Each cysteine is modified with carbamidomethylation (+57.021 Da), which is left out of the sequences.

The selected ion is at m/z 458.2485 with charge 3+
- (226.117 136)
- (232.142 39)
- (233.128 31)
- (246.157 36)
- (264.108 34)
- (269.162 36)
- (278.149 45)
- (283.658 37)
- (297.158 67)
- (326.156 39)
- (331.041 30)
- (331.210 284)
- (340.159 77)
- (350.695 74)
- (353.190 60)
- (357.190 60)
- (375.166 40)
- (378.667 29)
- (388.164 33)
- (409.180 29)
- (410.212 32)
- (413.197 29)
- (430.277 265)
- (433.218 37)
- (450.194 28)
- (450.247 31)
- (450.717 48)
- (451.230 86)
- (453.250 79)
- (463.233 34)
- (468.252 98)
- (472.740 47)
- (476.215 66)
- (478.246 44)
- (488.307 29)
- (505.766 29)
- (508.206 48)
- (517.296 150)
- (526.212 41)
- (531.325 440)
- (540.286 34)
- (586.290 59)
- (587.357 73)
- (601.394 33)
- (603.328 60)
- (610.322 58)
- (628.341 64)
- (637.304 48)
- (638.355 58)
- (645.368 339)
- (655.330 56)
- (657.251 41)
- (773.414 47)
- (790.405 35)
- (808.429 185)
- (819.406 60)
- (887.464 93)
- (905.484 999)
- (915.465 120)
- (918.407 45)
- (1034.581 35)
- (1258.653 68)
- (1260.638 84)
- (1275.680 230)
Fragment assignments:
226.117 b(3)
232.142 y(2)
331.210 y(3)
340.159 b(4)
375.166 internal PYN
413.197 b(8)-NH3²⁺
430.277 y(4)
450.247 b(5)-H2O
451.230 b(5)-NH3
453.250 y(8)²⁺
463.233 b(9)-H2O²⁺
468.252 b(5)
476.215 internal PYNT
517.296 y(9)²⁺
531.325 y(5)
628.341 y(6)-NH3
638.355 y(12)²⁺
645.368 y(6)
808.429 y(7)
887.464 y(8)-H2O
905.484 y(8)
1258.653 y(12)-NH3
1275.680 y(12)
Interpretation: PGANKPYNTVVGR
Probability correct: 99%
PTMs: none | Matched intensity: 67% | Bond coverage: 10 of 12 | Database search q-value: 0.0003 | Species: Caulobacter vibrioides | Precursor neutral mass: 1371.724 Da | Cleavage: one end was not made by the enzyme

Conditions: Sample species: Caulobacter vibrioides NA1000. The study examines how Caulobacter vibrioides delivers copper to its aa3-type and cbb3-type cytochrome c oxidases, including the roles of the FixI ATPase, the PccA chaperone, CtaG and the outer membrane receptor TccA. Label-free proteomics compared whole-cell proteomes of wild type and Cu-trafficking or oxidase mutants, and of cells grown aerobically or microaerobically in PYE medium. Conditions of this sample: strain: NA1000; material: whole cells. The proteins underwent trypsin digestion. For these measurements the instrument was timsTOF Pro.